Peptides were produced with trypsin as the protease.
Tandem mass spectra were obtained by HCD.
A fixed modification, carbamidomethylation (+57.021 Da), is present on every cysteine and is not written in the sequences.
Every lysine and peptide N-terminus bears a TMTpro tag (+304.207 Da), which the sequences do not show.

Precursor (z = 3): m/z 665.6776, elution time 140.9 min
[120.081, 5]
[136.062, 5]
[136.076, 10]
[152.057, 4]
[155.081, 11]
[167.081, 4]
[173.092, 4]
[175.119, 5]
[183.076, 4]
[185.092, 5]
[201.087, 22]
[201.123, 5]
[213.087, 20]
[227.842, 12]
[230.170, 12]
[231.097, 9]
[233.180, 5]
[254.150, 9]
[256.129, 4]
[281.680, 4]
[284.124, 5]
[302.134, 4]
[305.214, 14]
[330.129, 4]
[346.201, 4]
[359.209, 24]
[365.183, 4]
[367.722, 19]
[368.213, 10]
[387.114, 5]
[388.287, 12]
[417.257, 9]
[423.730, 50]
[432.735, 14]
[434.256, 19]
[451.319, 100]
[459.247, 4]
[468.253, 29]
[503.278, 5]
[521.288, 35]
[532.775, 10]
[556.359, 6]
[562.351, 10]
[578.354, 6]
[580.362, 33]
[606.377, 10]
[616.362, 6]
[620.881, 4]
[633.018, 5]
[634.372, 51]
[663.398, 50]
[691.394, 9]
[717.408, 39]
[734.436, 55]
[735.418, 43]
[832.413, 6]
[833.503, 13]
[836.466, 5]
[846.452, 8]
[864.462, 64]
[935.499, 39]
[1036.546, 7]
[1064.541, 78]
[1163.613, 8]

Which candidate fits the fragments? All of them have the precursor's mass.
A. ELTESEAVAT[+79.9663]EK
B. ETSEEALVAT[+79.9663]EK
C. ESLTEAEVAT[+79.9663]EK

(C)
How many b and y ions match? 7 for A, 6 for B and 11 for C.

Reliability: confident
Fragment annotation: 173.092 = int. EA-CO, 183.076 = int. EA-H2O, 201.087 = int. EA, 201.123 = int. SL, 213.087 = int. TE-H2O, 231.097 = int. TE, 281.680 = y2-H2O++, 284.124 = int. TEA-H2O, 302.134 = int. TEA, 305.214 = cleaved tag, 330.129 = int. EAE, 367.722 = y4-H3PO4++, 417.257 = y5-H3PO4++, 434.256 = b1+, 451.319 = y1+, 503.278 = b2-H2O+, 521.288 = b2+, 562.351 = y2-H2O+, 580.362 = y2+, 606.377 = a3+, 616.362 = b3-H2O+, 633.018 = precursor-H3PO4+++, 634.372 = b3+, 663.398 = y3-H3PO4+, 717.408 = b4-H2O+, 734.436 = y4-H3PO4+, 735.418 = b4+, 832.413 = y4+, 833.503 = y5-H3PO4+, 836.466 = a5+, 846.452 = b5-H2O+, 864.462 = b5+, 935.499 = b6+, 1036.546 = a7+, 1064.541 = b7+, 1163.613 = b8+